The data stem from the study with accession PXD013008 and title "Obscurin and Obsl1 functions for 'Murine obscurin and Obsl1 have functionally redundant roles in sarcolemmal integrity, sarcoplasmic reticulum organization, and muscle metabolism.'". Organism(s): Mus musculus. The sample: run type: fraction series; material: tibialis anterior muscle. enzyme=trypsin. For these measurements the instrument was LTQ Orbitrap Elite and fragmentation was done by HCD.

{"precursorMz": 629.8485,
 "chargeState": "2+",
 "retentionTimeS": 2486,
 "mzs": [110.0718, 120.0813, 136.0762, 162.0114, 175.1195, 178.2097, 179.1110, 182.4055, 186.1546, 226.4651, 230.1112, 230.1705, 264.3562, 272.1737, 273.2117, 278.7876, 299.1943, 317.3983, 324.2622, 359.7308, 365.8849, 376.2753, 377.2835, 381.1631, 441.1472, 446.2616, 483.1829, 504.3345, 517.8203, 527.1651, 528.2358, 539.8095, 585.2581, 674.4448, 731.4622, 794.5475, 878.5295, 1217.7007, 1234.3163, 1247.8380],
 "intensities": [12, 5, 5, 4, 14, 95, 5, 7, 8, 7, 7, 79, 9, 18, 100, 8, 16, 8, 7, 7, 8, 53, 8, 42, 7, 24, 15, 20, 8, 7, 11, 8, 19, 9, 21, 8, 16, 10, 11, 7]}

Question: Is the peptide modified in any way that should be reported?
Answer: Yes, record a TMT 6/10/11-plex tag on the N-terminus, trioxidation on C1 and a TMT 6/10/11-plex tag on K7.

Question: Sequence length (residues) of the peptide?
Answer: The peptide is 7 residues long.

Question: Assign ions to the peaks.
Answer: 120.0813 Imm-F | 230.1705 intact tag | 376.2753 y1 | 381.1631 b1 | 504.3345 y2 | 528.2358 b2 | 585.2581 b3 | 674.4448 y4 | 731.4622 y5 | 878.5295 y6

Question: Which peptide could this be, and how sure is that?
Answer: (+229.16)-C(+47.98)FGGLQK(+229.16)
P(correct): 90%
Competing matches: none in contention

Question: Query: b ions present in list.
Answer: b1, b2 and b3.

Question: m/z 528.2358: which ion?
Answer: Peak m/z 528.2358 -> b2: the first 2 residues (CF), charge 1+.